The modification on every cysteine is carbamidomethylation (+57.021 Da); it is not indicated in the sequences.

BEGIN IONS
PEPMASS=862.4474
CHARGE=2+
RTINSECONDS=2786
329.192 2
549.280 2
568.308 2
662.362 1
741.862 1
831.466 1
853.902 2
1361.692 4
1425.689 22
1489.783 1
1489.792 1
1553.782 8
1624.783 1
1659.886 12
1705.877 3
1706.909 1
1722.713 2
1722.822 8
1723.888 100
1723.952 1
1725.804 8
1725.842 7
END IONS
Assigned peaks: 329.192 [y3], 549.280 [y5], 662.362 [y6], 1425.689 [y13], 1553.782 [y14], 568.308 [b6], 1361.692 [y13-CH4SO], 1489.783 [y14-CH4SO], 1723.888 [precursor]
Likeliest peptide: GIKPGDFSM(ox)ILGYPGR
Probability correct: 0.90
Elemental formula: C78H122N20O22S; Cleavages seen: 6 of 15; Stretches of unproven order: G1-I2, P4-D6, F7-I10, G12-Y13, P14-R16

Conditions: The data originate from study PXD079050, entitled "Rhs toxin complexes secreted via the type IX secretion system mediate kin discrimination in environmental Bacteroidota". Origin (species): Chryseobacterium nematophagum. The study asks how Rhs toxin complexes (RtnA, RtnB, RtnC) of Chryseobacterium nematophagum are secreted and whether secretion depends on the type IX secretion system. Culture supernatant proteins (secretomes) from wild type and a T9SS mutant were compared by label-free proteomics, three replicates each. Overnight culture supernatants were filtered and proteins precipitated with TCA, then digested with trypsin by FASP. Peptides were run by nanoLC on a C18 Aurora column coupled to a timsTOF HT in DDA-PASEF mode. The sample: material: culture supernatant (secreted proteins); time: overnight culture; extract: TCA precipitation. The sample was digested using trypsin. Acquired on timsTOF HT.